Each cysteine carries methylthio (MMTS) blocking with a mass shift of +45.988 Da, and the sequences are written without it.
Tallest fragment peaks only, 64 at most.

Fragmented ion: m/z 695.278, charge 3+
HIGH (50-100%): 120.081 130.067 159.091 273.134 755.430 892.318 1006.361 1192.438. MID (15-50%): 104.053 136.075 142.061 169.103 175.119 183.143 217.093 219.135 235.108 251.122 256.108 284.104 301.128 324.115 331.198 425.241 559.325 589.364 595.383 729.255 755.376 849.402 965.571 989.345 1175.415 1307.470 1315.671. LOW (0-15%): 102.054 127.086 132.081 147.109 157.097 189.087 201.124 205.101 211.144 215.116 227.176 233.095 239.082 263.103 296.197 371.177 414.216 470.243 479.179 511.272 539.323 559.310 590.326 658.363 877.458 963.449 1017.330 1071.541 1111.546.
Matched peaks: 175.119 (y1), 324.115 (y2), 729.255 (y6), 892.318 (y7), 1006.361 (y8), 1192.438 (y9), 1307.470 (y10), 301.128 (b2), 414.216 (b3), 1175.415 (y9-17), 284.104 (b2-17), 273.134 (a2), 235.108 (internal DF-28), 263.103 (internal DF), 479.179 (internal TDFD), 120.081 (immonium F), 136.075 (immonium Y), 159.091 (immonium W)
Putative IDs:
#1 NWLTDFDWNYD[Dehydrated]GNHCR, very likely, 85%
Modified residues: dehydration on D11; Molecular formula: C92H118N26O27S2; Calculated mass: 2082.8101 Da; Matched intensity: 47%; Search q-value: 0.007; Precursor neutral mass: 2082.812 Da; Residues the ladder does not order: N1-W2, T4-F6, D11-H14

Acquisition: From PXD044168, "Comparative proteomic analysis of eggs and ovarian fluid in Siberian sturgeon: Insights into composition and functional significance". The sample originates from Acipenser baerii. Protein digestion was performed with trypsin. Spectrometer: Orbitrap Exploris 480.